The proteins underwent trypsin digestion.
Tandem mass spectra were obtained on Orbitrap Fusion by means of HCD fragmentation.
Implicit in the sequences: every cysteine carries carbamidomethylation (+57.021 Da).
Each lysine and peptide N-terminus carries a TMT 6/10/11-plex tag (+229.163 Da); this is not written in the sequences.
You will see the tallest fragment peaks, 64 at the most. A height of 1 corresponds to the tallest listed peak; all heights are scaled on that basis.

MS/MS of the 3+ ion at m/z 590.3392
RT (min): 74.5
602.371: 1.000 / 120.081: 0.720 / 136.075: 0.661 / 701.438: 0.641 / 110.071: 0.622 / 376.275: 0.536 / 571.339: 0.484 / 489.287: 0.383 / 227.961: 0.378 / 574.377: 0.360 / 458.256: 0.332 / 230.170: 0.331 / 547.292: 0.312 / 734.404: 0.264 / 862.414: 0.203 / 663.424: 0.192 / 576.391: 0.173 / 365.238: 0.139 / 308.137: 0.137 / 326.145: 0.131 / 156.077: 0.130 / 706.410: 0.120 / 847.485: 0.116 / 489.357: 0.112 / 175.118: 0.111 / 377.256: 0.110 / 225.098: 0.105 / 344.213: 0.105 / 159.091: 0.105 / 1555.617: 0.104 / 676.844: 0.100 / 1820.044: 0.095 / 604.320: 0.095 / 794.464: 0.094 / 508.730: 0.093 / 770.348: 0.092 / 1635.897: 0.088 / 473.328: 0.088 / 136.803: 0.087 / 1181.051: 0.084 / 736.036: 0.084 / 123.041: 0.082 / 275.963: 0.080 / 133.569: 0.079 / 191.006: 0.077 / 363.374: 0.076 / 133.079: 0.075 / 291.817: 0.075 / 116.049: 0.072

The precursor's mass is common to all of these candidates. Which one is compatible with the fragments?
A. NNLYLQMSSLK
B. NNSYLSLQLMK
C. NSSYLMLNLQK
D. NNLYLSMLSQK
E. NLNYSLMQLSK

The peptide is NNLYLQMSSLK (A). b and y ions matched to peaks: 10 for A, 3 for B, 2 for C, 6 for D and 5 for E.

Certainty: almost certain
Explained peaks:
136.08	immonium Y
230.17	intact tag
344.21	b1
376.28	y1
458.26	b2
489.36	y2
571.34	b3
576.39	y3
663.42	y4
706.41	a4
734.40	b4
794.46	y5
847.49	b5